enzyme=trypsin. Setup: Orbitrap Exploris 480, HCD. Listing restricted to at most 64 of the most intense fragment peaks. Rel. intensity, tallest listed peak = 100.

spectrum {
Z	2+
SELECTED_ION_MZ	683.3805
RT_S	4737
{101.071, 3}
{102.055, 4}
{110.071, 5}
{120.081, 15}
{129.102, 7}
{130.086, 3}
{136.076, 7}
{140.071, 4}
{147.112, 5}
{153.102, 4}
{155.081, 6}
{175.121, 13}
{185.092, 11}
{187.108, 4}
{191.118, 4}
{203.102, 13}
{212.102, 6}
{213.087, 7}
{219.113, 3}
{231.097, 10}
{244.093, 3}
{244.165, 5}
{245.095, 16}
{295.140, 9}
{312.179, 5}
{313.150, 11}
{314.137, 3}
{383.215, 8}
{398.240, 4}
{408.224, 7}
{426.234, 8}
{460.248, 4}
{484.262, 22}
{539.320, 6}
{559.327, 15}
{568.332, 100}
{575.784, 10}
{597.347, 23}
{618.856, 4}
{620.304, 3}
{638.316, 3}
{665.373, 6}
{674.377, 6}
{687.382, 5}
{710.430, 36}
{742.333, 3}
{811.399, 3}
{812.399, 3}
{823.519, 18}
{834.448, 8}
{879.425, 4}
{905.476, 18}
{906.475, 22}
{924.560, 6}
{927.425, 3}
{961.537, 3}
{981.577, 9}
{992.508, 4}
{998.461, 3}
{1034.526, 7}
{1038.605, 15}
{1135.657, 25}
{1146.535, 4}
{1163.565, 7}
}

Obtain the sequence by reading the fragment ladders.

The precursor ion at m/z 683.3805 carries charge 2+, so its neutral mass is 1364.746 Da.

With water plus a proton (19.018) as the starting point, the y ladder from the C-terminus reads:
y1 175.121: +156.103 = R
y2 312.179: +137.058 = H
y3 383.215: +71.036 = A
y4 484.262: +101.047 = T
y5 597.347: +113.085 = L/I
y6 710.430: +113.083 = L/I
y7 823.519: +113.089 = L/I
y8 924.560: +101.041 = T
y9 981.577: +57.017 = G
y10 1038.605: +57.028 = G
y11 1135.657: +97.052 = P
From the final y ion to the whole peptide (MH+): 230.10 = maybe E + T, or M + V; order not shown

Together the steps give [gap 230.10]PGGTLLLTAHR, with each open stretch written as its mass. I and L are not distinguished.

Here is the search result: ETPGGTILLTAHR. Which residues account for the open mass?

Gap 230.10 -> ET (230.090)
Total: 1364.741 Da calculated, 1364.746 Da from the precursor.

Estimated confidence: very high, 99%
What each peak is: y11++ = 568.33; y6 = 710.43; y11 = 1135.66; y5 = 597.35; y4 = 484.26; y7 = 823.52; y10 = 1038.61; y11-H2O++ = 559.33; y1 = 175.12; a2 = 203.10; internal TPGG = 313.15; b2 = 231.10; y9 = 981.58; internal PGGTI = 426.23; y3 = 383.22; b2-H2O = 213.09; internal PGGTIL = 539.32; precursor-H2O++ = 674.38; internal PGG = 212.10; y8 = 924.56; internal PG = 155.08; y2 = 312.18; H immonium = 110.07; a1 = 102.06; y12++ = 618.86; b7-H2O = 638.32